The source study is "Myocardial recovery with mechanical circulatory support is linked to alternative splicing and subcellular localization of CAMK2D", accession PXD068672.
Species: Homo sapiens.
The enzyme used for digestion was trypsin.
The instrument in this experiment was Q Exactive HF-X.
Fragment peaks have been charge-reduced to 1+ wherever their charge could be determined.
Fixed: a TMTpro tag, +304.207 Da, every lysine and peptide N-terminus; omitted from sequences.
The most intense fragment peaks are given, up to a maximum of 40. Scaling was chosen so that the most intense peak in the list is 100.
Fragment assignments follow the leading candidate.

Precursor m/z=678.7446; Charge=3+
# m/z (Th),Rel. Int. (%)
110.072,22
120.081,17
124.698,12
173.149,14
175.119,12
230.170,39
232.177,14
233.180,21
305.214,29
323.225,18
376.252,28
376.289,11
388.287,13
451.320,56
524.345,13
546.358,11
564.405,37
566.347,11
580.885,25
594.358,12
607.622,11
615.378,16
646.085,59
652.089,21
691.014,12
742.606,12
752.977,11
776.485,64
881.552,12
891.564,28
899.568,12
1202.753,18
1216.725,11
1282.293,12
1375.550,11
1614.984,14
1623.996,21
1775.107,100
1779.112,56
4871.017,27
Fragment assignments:
- 451.320: y1+
- 564.405: y2+
- 776.485: y4+
- 376.252: b1+
- 546.358: b3+
- 615.378: b4-H3PO4+
- 524.345: b5-H3PO4++
- 580.885: b6-H3PO4++
- 646.085: prec-H3PO4+++
- 305.214: cleaved tag
Potential peptides:
1. AGLS(+79.97)KLPDLK (99%)
Mods: phosphorylation on S4; Theoretical neutral mass: 2033.2108 Da; Error: +0.6 ppm; Backbone bonds with an ion: 5 of 9; Observed mass: 2033.212 Da